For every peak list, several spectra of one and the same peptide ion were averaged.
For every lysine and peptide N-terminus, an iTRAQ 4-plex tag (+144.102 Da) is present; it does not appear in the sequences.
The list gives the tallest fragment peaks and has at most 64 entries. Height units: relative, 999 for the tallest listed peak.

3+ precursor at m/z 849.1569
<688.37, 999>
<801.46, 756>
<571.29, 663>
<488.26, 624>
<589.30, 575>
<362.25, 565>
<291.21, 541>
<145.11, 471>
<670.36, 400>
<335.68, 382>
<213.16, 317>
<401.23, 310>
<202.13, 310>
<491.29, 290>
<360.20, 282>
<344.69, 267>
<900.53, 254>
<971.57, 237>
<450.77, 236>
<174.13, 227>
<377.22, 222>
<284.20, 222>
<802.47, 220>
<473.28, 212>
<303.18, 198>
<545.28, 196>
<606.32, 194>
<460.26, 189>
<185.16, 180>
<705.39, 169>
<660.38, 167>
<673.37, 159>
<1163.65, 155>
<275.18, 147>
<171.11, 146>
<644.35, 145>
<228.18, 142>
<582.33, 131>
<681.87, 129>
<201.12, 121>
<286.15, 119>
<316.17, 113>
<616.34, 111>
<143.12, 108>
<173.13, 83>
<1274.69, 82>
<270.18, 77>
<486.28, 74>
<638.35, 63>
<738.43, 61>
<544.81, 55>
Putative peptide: GTGQTVIVAVLAQGEKVDEAK
Certainty: 99%
PTMs: only the fixed ones
Calculated monoisotopic mass: 2544.4488 Da
Matched intensity: 84%
Protein: Large ribosomal subunit protein uL1c (RPL1, Q9LY66)
Location: 176-196
What each peak is:
<688.37, 999> (b6+)
<801.46, 756> (b7+)
<571.29, 663> (b5-H2O+)
<488.26, 624> (b4+)
<589.30, 575> (b5+)
<362.25, 565> (y2+)
<291.21, 541> (y1+)
<145.11, 471> (cleaved tag)
<670.36, 400> (b6-H2O+)
<335.68, 382> (none)
<213.16, 317> (internal-VI)
<401.23, 310> (none)
<202.13, 310> (b1+)
<491.29, 290> (y3+)
<360.20, 282> (b3+)
<344.69, 267> (y5-NH3++)
<900.53, 254> (b8+)
<971.57, 237> (b9+)
<450.77, 236> (none)
<174.13, 227> (a1+)
<377.22, 222> (none)
<284.20, 222> (internal-IVA)
<802.47, 220> (b7+ isotope)
<473.28, 212> (y3-H2O+)
<303.18, 198> (b2+)
<545.28, 196> (none)
<606.32, 194> (y4+)
<460.26, 189> (a4+)
<185.16, 180> (internal-VI-CO)
<705.39, 169> (y5+)
<660.38, 167> (a6+)
<673.37, 159> (y10-NH3++)
<1163.65, 155> (y8+)
<275.18, 147> (a2+)
<171.11, 146> (internal-VA)
<644.35, 145> (none)
<228.18, 142> (none)
<582.33, 131> (y8++)
<681.87, 129> (y10++)
<201.12, 121> (internal-TV)
<286.15, 119> (none)
<316.17, 113> (none)
<616.34, 111> (internal-EKVD)
<143.12, 108> (internal-VA-CO)
<173.13, 83> (internal-TV-CO)
<1274.69, 82> (y9-NH3+)
<270.18, 77> (internal-VAV)
<486.28, 74> (none)
<638.35, 63> (none)
<738.43, 61> (none)
<544.81, 55> (y7-H2O++)

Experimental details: Derived from Arabidopsis thaliana. How were the ions fragmented? By HCD.